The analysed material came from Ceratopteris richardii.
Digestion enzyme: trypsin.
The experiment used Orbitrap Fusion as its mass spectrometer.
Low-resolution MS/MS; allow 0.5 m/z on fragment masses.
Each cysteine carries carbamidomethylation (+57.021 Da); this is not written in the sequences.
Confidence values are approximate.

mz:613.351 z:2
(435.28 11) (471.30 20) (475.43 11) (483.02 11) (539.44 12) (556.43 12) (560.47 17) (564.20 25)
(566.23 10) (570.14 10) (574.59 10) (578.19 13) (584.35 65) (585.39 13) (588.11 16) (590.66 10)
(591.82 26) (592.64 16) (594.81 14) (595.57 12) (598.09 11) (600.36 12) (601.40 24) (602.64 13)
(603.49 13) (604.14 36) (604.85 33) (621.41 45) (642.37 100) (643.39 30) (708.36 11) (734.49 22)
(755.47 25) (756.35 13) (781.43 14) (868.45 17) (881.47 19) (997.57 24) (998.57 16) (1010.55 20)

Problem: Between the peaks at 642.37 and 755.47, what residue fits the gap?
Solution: Difference 113.10, in line with leucine or isoleucine (L/I) (residue mass 113.08).

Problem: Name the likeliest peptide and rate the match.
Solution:
#1 VEEIIPWALR	very strong, 99%

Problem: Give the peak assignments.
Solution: 471.30 = b4, 566.23 = b5-H2O, 584.35 = b5, 585.39 = b5 M+1, 604.14 = precursor-H2O++, 642.37 = y5, 643.39 = y5 M+1, 755.47 = y6, 756.35 = y6 M+1, 868.45 = y7, 997.57 = y8, 998.57 = y8 M+1

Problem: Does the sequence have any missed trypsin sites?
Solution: No missed cleavages.

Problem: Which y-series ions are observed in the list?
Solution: y5, y6, y7 and y8.